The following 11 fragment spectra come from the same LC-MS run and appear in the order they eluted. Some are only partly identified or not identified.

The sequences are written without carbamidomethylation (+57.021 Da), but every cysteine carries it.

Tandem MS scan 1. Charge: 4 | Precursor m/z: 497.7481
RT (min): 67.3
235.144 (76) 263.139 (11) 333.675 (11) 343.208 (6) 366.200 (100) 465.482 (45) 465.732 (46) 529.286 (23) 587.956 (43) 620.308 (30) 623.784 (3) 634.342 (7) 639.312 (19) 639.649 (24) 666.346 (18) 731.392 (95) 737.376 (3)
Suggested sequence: AGPYRPVGEGEHAHWAPR picked at isotope +1
Confidence: 0.90
Next best: nothing close
Modified residues: none
Monoisotopic mass: 1985.9609 Da
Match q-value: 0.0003
Observed mass: 1986.963 Da (M+1 peak)
Identified fragments:
| m/z | ion |
|---|---|
| 465.732 | y(16)^4 isotope |
| 465.482 | y(16)^4 |
| 587.956 | y(15)^3 |
| 620.308 | y(16)^3 |
| 639.649 | y(17)^3 isotope |
| 529.286 | y(4) |
| 639.312 | y(17)^3 |
| 666.346 | y(5) |
| 333.675 | y(5)^2 |
| 343.208 | y(3) |
| 737.376 | y(6) |
| 623.784 | y(11)^2 |

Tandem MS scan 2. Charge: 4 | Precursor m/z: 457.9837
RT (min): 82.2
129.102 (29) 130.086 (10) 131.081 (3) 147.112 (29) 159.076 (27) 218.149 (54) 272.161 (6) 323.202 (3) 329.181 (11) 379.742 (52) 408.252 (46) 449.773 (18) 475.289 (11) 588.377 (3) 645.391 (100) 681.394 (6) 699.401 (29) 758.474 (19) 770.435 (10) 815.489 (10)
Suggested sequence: WCYKPYDDLIKQAK picked at isotope +1
Confidence: 0.40
Next best: WCYKPYDDIIKQAK picked at isotope +1 [0.15]
The sequence fits with Ile and with Leu.
Observed mass: 1827.906 Da (M+1 peak)
Identified fragments (best match):
| m/z | ion |
|---|---|
| 218.149 | y(2) |
| 408.252 | y(7)^2 |
| 147.112 | y(1) |
| 129.102 | y(1)-H2O |
| 329.181 | y(3)-NH3 |
| 815.489 | y(7) |
| 130.086 | y(1)-NH3 |

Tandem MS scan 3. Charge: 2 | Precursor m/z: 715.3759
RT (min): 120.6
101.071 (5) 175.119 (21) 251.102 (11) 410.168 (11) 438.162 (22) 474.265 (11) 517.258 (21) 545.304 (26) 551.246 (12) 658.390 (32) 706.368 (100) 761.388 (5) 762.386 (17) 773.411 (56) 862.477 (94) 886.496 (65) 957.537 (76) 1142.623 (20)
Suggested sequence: ATNGQALDLAAVER picked at isotope +1
Confidence: 0.98
Next best: nothing close
Modified residues: none
Monoisotopic mass: 1427.7369 Da
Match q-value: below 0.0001
Observed mass: 1428.737 Da (M+1 peak)
Identified fragments:
| m/z | ion |
|---|---|
| 706.368 | precursor-NH3^2 |
| 957.537 | y(9) |
| 886.496 | y(8) |
| 773.411 | y(7) |
| 658.390 | y(6) |
| 545.304 | y(5) |
| 175.119 | y(1) |
| 1142.623 | y(11) |
| 474.265 | y(4) |
| 101.071 | imm Q |

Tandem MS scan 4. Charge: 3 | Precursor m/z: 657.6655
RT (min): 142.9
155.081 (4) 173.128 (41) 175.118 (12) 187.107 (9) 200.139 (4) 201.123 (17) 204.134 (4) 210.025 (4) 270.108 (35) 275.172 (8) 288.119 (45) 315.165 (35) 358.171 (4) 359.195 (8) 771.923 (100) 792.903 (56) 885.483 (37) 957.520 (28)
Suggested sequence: ATDVPTYVEHGAADLGVAGK
Confidence: 0.35
Next best: nothing close
Observed mass: 1969.975 Da
Identified fragments:
| m/z | ion |
|---|---|
| 792.903 | y(16)^2 |
| 288.119 | b(3) |
| 270.108 | b(3)-H2O |
| 187.107 | y(2)-NH3 |
| 275.172 | y(3) |
| 155.081 | b(2)-H2O |
| 204.134 | y(2) |

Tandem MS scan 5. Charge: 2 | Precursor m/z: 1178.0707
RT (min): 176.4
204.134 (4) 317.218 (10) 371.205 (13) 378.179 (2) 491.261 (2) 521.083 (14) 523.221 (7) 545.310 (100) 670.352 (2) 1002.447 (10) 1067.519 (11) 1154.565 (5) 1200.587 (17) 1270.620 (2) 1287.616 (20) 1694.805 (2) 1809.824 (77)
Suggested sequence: RVDSGVSEGDVVSPFYDPMLGK picked at isotope +1
Confidence: 0.90
Next best: nothing close
Modified residues: none
Monoisotopic mass: 2353.1260 Da
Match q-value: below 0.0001
Observed mass: 2354.127 Da (M+1 peak)
Identified fragments:
| m/z | ion |
|---|---|
| 545.310 | y(5) |
| 1809.824 | b(17) |
| 1287.616 | b(13) |
| 1200.587 | b(12) |
| 371.205 | b(3) |
| 1067.519 | y(9) |
| 1002.447 | b(10) |
| 317.218 | y(3) |
| 523.221 | internal-PFYD |
| 204.134 | y(2) |
| 1694.805 | b(16) |

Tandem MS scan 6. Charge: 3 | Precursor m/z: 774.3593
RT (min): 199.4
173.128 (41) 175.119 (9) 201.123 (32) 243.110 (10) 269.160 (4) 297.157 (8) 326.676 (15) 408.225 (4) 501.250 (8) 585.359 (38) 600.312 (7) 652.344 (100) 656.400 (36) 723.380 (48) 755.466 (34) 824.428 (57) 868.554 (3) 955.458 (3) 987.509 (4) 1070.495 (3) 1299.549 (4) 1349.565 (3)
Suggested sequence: AGSVWVNQYDGGDM[+15.9949]TAPFGGFK picked at isotope +1
Confidence: 0.85
Next best: nothing close
Modified residues: oxidation on M14
Monoisotopic mass: 2319.0266 Da
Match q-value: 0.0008
Observed mass: 2320.056 Da (M+1 peak)
Identified fragments:
| m/z | ion |
|---|---|
| 652.344 | y(6) |
| 824.428 | y(8) |
| 723.380 | y(7) |
| 326.676 | y(6)^2 |
| 243.110 | internal-NQ |
| 297.157 | b(4)-H2O |
| 501.250 | b(5) |
| 600.312 | b(6) |
| 408.225 | y(4) |
| 1349.565 | b(13) |

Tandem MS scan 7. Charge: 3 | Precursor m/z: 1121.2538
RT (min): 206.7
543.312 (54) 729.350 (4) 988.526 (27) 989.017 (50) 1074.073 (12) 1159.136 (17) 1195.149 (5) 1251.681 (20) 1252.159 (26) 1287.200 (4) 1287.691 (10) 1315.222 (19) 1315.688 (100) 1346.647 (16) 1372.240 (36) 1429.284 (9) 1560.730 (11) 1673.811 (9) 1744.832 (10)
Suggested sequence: VGEGCLIGANAGIGIPLGDRNTVESGLYVTAGTK picked at isotope +2
Confidence: 0.60
Next best: nothing close
Observed mass: 3360.740 Da (M+2 peak)
Identified fragments:
| m/z | ion |
|---|---|
| 1252.159 | y(25)^2 |
| 1287.691 | y(26)^2 |
| 1429.284 | y(29)^2 |
| 1195.149 | y(24)^2 |

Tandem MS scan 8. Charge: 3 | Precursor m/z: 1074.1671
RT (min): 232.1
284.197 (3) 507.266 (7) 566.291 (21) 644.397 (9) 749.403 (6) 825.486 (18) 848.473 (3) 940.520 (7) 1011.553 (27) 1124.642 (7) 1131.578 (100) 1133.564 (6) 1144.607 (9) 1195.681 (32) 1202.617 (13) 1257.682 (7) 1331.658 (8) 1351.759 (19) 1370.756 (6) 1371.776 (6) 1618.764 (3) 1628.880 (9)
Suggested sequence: AIVAGASCVM[+15.9949]MGSMFAGTEEAPGEVELFQGR picked at isotope +2
Confidence: 0.30
Next best: AIVAGASCVMMGSM[+15.9949]FAGTEEAPGEVELFQGR picked at isotope +2 [0.30]; AIVAGASCVMM[+15.9949]GSMFAGTEEAPGEVELFQGR picked at isotope +2 [0.30]
Same sequence; the site is what is uncertain.
Observed mass: 3219.479 Da (M+2 peak)
Identified fragments (best match):
| m/z | ion |
|---|---|
| 1131.578 | y(10) |
| 566.291 | y(10)^2 |
| 1202.617 | y(11) |
| 1331.658 | y(12) |
| 507.266 | y(4) |
| 749.403 | y(6) |
| 284.197 | b(3) |
| 1618.764 | y(15) |
| 848.473 | y(7) |

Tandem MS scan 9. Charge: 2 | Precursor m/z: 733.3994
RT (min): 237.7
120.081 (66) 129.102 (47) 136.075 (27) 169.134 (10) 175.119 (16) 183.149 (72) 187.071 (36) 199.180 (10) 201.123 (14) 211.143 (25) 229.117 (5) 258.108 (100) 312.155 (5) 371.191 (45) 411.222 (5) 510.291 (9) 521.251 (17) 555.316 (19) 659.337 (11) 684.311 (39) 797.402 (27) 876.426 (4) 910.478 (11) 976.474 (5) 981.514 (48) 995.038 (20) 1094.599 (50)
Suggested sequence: DAAIIALLYGTGMR picked at isotope +1
Confidence: 0.75
Next best: DAALIALLYGTGMR picked at isotope +1 [0.10]; DAAILALLYGTGMR picked at isotope +1 [0.10]
The sequence fits with Ile and with Leu.
Observed mass: 1464.784 Da (M+1 peak)
Identified fragments (best match):
| m/z | ion |
|---|---|
| 258.108 | b(3) |
| 1094.599 | y(10) |
| 981.514 | y(9) |
| 371.191 | b(4) |
| 684.311 | y(6) |
| 187.071 | b(2) |
| 797.402 | y(7) |
| 136.075 | imm Y |
| 555.316 | b(6) |
| 521.251 | y(5) |
| 175.119 | y(1) |
| 910.478 | y(8) |

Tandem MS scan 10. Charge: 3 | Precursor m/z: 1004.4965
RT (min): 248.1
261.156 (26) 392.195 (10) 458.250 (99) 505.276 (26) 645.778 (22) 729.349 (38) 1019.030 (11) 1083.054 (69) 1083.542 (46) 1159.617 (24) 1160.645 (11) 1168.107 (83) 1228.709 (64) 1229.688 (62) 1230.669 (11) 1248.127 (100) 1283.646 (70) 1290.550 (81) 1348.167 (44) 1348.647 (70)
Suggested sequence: MAIEACGLEQQLEELEQRPLVDWPR picked at isotope +1
Confidence: 0.90
Next best: nothing close
Modified residues: only the fixed ones
Monoisotopic mass: 3009.4688 Da
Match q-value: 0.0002
Observed mass: 3010.468 Da (M+1 peak)
Identified fragments:
| m/z | ion |
|---|---|
| 1248.127 | y(20)^2 |
| 458.250 | y(3) |
| 1168.107 | y(19)^2 |
| 1283.646 | y(21)^2 |
| 1083.054 | y(17)^2 |
| 1348.167 | y(22)^2 |

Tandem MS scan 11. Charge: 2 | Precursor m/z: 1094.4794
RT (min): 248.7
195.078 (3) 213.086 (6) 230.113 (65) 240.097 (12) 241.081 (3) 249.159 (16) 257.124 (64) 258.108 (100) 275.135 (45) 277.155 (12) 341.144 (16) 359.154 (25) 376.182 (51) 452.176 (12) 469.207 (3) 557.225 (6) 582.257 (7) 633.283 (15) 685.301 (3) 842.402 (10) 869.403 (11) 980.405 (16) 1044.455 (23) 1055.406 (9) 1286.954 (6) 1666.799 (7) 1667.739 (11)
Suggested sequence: YLSSMLFSDM[+15.9949]FSEQETQQ picked at isotope +1
Confidence: 0.90
Next best: nothing close
Modified residues: oxidation on M10
Monoisotopic mass: 2185.9184 Da
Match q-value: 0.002
Observed mass: 2186.944 Da (M+1 peak)
Identified fragments:
| m/z | ion |
|---|---|
| 258.108 | y(2)-NH3 |
| 230.113 | internal-TQ |
| 257.124 | y(2)-H2O |
| 376.182 | y(3) |
| 275.135 | y(2) |
| 359.154 | y(3)-NH3 |
| 1044.455 | b(9) |
| 249.159 | a(2) |
| 633.283 | y(5) |
| 277.155 | b(2) |
| 842.402 | b(7) |
| 582.257 | b(5) |

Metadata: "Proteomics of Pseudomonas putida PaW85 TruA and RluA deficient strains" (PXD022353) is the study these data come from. Taxon: Pseudomonas putida KT2440. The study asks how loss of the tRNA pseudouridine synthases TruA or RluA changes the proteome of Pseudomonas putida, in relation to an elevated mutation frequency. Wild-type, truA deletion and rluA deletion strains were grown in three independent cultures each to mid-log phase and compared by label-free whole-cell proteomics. Sample details: strain: PaW85 (KT2440 isogenic); material: whole cells; genotype: truA deletion; medium: M9 glucose + casamino acids; time: mid-log phase. Protease for the digest: trypsin. These spectra were measured on LTQ Orbitrap XL.